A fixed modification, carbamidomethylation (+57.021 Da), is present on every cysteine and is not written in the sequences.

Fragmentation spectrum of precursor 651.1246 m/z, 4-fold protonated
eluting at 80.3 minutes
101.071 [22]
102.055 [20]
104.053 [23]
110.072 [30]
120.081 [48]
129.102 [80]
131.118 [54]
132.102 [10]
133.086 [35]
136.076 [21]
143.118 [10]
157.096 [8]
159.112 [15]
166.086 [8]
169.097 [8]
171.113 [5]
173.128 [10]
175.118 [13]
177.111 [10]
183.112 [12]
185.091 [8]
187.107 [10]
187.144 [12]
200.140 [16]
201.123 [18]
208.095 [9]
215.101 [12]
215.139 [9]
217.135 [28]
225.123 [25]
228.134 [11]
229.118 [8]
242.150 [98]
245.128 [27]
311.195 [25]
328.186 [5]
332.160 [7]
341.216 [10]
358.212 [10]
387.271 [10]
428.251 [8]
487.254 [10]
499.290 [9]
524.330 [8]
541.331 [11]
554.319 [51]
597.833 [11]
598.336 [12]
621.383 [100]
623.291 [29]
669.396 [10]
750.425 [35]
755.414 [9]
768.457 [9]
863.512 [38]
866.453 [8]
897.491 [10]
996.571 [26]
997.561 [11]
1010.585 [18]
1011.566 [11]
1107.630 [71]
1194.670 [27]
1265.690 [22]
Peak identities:
imm(Q)	101.071
imm(E)	102.055
imm(H)	110.072
imm(F)	120.081
int VA-CO	143.118
int SP-CO	157.096
int VA	171.113
y1	175.118
int SP	185.091
int VD-CO	187.107
int QV-CO	200.140
int DL-CO	201.123
int VD	215.101
int PF-CO	217.135
b2-NH3	225.123
int QV	228.134
int DL	229.118
b2	242.150
int PF	245.128
y5++	311.195
int VDL	328.186
int SPF	332.160
b3	341.216
int PFL	358.212
y3	387.271
int LADK	428.251
int PFLE	487.254
y4	524.330
y9++	554.319
y10++	597.833
y10++ iso1	598.336
y5	621.383
y6	750.425
y7	863.512
b8-NH3	866.453
b9	996.571
y8	1010.585
y9	1107.630
y10	1194.670
y11	1265.690
Ranked matches:
* IQVDLADKLLQVASPFLEPHLVR (99%)
Mods: none
Chemical formula: C120H197N31O33
Theoretical neutral mass: 2600.4690 Da
Explained intensity: 68%
Cleavages seen: 13 of 22
Protein: Nuclear pore complex protein Nup155 (NUP155, O75694)
Position in protein: 1044-1066
Species: Homo sapiens
Observed mass: 2600.469 Da

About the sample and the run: Material from Homo sapiens was analysed. The sample: material: ejaculated spermatozoa. Fragmented using HCD.